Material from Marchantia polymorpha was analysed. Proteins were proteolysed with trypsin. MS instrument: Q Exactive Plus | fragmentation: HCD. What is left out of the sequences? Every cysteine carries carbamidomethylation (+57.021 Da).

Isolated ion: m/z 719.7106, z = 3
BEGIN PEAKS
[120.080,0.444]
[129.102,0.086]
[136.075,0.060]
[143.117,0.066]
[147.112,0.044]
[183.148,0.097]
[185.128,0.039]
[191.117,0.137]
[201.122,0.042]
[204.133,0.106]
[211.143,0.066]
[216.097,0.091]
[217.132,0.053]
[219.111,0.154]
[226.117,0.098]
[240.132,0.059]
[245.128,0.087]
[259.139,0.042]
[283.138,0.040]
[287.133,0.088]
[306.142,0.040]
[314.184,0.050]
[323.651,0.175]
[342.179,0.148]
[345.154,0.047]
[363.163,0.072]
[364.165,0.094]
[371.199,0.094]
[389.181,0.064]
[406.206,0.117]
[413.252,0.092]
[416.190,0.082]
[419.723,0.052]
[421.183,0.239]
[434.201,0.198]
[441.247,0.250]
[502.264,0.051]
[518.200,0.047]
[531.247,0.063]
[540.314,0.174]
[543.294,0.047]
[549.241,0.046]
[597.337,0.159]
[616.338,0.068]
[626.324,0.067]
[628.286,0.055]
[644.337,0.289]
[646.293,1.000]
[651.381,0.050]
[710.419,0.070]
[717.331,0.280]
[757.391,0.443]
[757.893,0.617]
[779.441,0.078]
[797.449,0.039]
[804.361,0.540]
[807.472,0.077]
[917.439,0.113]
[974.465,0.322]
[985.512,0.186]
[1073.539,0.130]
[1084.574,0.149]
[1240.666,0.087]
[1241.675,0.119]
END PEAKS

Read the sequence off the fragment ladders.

The neutral mass of the precursor (m/z 719.7106, 3+) is 2156.110 Da.

y ladder (C-terminus first), start = water + proton (19.018):
y1 147.112: +128.094 = K
y2 204.133: +57.021 = G
y3 364.165: +160.032 = C(+57.02)
y4 421.183: +57.018 = G
y5 549.241: +128.058 = Q
y6 646.293: +97.052 = P
y7 717.331: +71.038 = A
y8 804.361: +87.030 = S
y9 917.439: +113.078 = L/I
y10 974.465: +57.026 = G
y11 1073.539: +99.074 = V
MH+ exceeds the last y ion by 1083.58, corresponding to a gap, not read here

With a proton (1.007) as the starting point, the b ladder from the N-terminus reads:
b2 219.111: +218.104 = a gap, perhaps A + F
b3 306.142: +87.031 = S
b4 363.163: +57.021 = G
b5 434.201: +71.038 = A
b6 531.247: +97.046 = P
b7 644.337: +113.090 = L/I
b(n) 985.512: +341.175 = a gap, not read here
b(n) 1084.574: +99.062 = V
b(n) 1240.666: +156.092 = a gap, perhaps R, or G + V

Reading, N- to C-terminus: [218.104]SGAPL[341.175]VVGLSAPQGCGK (unresolved stretches are given as masses). Mass does not tell L from I, so L stands for either.

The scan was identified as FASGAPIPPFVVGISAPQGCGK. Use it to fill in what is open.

FA weighs 218.106, for the gap of 218.104.
PPF weighs 341.174, for the gap of 341.175.
The peptide's calculated mass is 2156.109 Da.

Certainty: firm, 99%
Interpreted peaks: 646.29 is y6 | 757.89 is y15(2+) M+1 | 804.36 is y8 | 120.08 is immonium F | 757.39 is y15(2+) | 974.47 is y10 | 644.34 is b7 | 717.33 is y7 | 441.25 is int. PPFV | 421.18 is y4 | 434.20 is b5 | 985.51 is b10 | 323.65 is y6(2+) | 540.31 is int. PPFVV | 597.34 is int. PPFVVG | 219.11 is b2 | 1084.57 is b11 | 342.18 is int. PPF | 191.12 is a2 | 1073.54 is y11 | 1241.68 is b13 M+1 | 406.21 is a5 | 917.44 is y9 | 204.13 is y2 | 226.12 is int. PQ | 183.15 is int. PI-CO | 364.17 is y3 | 216.10 is int. ASG | 287.13 is int. ASGA | 1240.67 is b13 | 245.13 is int. PF | 129.10 is y1-H2O | 416.19 is b5-H2O | 363.16 is b4 | 616.34 is a7 | 626.32 is b7-H2O | 211.14 is int. PI | 531.25 is b6 | 217.13 is int. PF-CO | 651.38 is int. PIPPFV | 345.15 is b4-H2O | 549.24 is y5 | 147.11 is y1 | 201.12 is int. IS | 283.14 is int. PQG | 306.14 is b3